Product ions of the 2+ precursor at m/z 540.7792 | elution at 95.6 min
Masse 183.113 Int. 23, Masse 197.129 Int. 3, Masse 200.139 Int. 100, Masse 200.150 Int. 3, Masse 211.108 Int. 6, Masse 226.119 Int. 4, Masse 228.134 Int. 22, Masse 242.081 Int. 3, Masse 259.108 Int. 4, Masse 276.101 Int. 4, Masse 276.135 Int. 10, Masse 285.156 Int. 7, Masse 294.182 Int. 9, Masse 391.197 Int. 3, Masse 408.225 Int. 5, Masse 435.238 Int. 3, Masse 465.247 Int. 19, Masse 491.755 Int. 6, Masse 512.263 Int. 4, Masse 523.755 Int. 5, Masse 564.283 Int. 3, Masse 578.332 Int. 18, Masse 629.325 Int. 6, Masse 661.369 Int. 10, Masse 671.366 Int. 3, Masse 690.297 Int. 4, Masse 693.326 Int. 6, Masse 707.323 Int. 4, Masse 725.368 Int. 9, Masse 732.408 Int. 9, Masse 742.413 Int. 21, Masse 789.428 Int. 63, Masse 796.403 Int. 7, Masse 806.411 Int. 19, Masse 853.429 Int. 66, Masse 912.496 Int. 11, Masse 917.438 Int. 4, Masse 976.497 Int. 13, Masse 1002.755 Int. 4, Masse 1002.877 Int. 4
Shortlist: {"NLGAM(+15.99)LGNFK": 0.99}
Molecular formula: C47H77N13O14S; Monoisotopic mass: 1079.5434 Da; Precursor error: +0.4 ppm; Explained intensity: 68%; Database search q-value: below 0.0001; Protein: Alpha oxoglutarate ferredoxin oxidoreductase, alpha subunit (CT0163, Q8KG07); Protein positions: 567-576; Protein's organism: Chlorobaculum tepidum; Measured neutral mass: 1079.544 Da
Fragment annotation: 294.182 -> y2, 408.225 -> y3, 465.247 -> y4, 578.332 -> y5, 725.368 -> y6, 796.403 -> y7, 853.429 -> y8, 228.134 -> b2, 285.156 -> b3, 391.197 -> y3-NH3, 661.369 -> y6-CH4SO, 732.408 -> y7-CH4SO, 789.428 -> y8-CH4SO, 211.108 -> b2-NH3, 200.139 -> a2, 276.101 -> internal GAM(+15.99)
Probable co-eluting peptide: FQLEEM(+15.99)LR [z=2] - 276.135 -> b2, 435.238 -> y3, 564.283 -> y4, 693.326 -> y5, 806.411 -> y6

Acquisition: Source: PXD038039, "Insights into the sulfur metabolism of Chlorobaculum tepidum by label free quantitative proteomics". Species sampled: Chlorobaculum tepidum TLS. Recorded for this sample: material: whole cell lysate; time: 40 hours post incubation. Peptides were produced with trypsin as the protease. Precursors were fragmented using HCD.